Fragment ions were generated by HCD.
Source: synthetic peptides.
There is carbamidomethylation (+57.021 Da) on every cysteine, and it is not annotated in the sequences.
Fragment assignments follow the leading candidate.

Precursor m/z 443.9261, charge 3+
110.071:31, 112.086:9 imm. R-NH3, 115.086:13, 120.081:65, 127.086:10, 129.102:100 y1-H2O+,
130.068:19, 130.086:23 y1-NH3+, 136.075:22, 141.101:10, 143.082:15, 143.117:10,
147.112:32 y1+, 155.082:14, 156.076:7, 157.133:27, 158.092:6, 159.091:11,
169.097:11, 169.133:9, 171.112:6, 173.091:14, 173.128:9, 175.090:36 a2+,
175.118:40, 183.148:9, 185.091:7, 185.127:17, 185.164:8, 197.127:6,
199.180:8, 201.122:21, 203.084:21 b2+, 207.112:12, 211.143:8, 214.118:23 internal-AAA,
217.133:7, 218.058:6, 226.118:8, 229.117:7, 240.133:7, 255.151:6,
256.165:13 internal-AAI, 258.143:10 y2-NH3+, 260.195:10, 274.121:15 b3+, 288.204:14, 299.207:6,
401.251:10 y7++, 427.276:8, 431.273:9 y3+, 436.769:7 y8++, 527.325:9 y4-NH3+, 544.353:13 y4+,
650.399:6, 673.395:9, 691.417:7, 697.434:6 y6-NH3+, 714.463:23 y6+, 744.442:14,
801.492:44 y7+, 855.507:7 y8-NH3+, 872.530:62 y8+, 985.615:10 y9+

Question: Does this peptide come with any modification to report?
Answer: No.

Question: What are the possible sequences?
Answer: MAAAIASGLIRQK 0.99